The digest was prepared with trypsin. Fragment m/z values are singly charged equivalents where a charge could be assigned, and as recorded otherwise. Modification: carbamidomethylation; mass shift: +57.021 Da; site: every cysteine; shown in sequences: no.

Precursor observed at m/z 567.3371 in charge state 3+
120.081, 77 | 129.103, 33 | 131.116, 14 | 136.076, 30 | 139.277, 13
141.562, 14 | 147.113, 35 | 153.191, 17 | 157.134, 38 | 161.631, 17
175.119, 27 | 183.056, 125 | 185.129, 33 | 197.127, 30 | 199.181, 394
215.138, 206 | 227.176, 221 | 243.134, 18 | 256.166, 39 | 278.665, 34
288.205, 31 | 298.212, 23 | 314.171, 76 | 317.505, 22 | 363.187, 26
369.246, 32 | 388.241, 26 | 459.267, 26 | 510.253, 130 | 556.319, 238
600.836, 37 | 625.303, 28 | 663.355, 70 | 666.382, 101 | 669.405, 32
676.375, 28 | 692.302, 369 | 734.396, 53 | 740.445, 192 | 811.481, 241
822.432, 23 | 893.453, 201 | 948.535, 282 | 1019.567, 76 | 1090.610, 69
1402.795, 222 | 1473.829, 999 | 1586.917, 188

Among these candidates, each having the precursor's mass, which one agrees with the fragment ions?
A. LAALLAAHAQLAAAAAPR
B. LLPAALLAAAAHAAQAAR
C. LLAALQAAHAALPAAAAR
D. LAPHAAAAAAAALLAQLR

Answer: C, LLAALQAAHAALPAAAAR.

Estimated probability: 0.99
Assigned peaks: 1473.829 (y16), 199.181 (a2), 948.535 (y10), 811.481 (y9), 556.319 (y6), 1402.795 (y15), 227.176 (b2), 740.445 (y8), 1586.917 (y17), 666.382 (y14²⁺), 1019.567 (y11), 1090.610 (y12), 256.166 (internal-LAA), 157.134 (internal-LA-CO), 278.665 (y6²⁺), 185.129 (internal-LA), 369.246 (b4), 669.405 (y7), 175.119 (y1), 459.267 (y5), 298.212 (b3)